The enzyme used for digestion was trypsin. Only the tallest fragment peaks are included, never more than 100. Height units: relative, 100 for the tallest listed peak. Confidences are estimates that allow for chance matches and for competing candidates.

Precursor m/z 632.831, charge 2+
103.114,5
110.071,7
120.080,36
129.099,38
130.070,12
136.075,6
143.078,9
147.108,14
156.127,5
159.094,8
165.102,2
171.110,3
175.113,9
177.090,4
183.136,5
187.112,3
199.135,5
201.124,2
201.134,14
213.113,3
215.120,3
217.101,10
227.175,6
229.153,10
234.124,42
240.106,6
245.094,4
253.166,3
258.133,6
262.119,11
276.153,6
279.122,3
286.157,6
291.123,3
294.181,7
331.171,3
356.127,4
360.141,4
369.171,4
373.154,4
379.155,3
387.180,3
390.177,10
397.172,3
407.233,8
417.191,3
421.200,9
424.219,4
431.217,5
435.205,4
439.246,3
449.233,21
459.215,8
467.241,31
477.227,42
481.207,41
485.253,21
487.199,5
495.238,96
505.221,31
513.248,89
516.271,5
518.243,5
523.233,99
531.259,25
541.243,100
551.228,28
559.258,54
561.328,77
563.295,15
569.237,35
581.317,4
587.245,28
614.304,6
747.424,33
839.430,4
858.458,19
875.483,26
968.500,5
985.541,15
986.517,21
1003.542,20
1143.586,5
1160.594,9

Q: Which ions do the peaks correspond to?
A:
276.15 → y2
563.30 → y5
747.42 → y7
875.48 → y8
1003.54 → y9
262.12 → b2
390.18 → b3
518.24 → b4
858.46 → y8-NH3
985.54 → y9-H2O
986.52 → y9-NH3
245.09 → b2-NH3
373.15 → b3-NH3
234.12 → a2
120.08 → F immonium

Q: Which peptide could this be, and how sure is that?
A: NFQQLASSLEK
P(correct): 0.99
Other contenders: none

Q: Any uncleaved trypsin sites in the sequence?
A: No missed cleavages.